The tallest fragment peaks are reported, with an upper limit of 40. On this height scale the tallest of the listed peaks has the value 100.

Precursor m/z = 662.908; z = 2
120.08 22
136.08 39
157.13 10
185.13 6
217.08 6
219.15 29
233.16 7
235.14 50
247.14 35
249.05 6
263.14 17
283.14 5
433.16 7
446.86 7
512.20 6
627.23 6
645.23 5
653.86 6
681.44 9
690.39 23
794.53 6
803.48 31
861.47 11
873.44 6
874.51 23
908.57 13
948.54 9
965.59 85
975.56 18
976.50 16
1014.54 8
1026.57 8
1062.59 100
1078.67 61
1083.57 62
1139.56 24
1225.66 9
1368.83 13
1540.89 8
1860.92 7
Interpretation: VFIGNLNTLVVK[Label:13C(6)15N(2)]
Match confidence: strong
Chemical formula: C56[13C]6H105N13[15N]2O16
Theoretical neutral mass: 1323.8006 Da
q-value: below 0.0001
Measured neutral mass: 1323.801 Da
Order taken from the database: V1-F2, N7-K12
Peaks accounted for: 120.08 immonium F; 219.15 a2; 247.14 b2; 681.44 y6; 794.53 y7; 908.57 y8; 965.59 y9; 1078.67 y10

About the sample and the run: The sample analysed here came from Homo sapiens. Sample conditions: strain: Jurkat T cells with heavy-labelled Raji B cells; material: PD-1-OST affinity-purified complexes from cell lysate; extract: Strep-Tactin affinity purification. Proteolysis: trypsin. Measurements were performed with Orbitrap Fusion Lumos as the instrument. Fragment m/z values are singly charged equivalents where a charge could be assigned, and as recorded otherwise.